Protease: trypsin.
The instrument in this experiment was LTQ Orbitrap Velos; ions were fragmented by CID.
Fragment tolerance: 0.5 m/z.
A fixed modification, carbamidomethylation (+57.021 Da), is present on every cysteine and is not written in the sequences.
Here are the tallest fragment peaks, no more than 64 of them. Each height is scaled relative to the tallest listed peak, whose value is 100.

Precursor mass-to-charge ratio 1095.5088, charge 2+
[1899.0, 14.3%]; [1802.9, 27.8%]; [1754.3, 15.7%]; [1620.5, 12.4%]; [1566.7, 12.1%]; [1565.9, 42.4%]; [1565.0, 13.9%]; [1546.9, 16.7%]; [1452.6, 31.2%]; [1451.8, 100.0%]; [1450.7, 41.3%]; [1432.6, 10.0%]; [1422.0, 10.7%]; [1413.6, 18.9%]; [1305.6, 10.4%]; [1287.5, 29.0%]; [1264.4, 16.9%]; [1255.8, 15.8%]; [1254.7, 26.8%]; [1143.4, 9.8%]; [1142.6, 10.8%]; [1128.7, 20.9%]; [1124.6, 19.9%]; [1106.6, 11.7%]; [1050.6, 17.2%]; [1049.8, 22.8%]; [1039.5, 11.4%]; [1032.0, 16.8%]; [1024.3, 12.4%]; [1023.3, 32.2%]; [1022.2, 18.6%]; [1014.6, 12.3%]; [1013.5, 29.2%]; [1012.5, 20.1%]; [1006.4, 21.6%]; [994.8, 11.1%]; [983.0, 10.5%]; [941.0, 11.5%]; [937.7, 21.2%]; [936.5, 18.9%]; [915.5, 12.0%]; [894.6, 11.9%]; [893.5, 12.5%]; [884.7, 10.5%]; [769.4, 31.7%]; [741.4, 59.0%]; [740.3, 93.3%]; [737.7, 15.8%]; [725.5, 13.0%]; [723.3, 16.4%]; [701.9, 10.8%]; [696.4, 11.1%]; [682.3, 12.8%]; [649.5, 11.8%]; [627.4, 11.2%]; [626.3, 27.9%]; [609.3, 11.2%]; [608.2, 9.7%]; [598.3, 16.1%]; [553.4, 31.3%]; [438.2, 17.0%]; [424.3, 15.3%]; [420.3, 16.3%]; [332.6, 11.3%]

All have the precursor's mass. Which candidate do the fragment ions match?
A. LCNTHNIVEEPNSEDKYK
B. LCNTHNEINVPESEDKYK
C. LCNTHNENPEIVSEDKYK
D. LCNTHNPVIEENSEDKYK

LCNTHNPVIEENSEDKYK, listed as D. Matched fragment ions of the b and y series: 13 for A, 14 for B, 14 for C and 17 for D.

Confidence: very high
Interpreted peaks:
ion	m/z
y3-H2O	420.3
y3	438.2
y4	553.4
a5	598.3
b5-H2O	608.2
b5-NH3	609.3
b5	626.3
b5 isotope	627.4
b6-NH3	723.3
b6	740.3
y6	769.4
b8	936.5
b16^2	941.0
y8	1012.5
y9-NH3	1124.6
y10	1254.7
y10 isotope	1255.8
y12	1450.7
y15	1802.9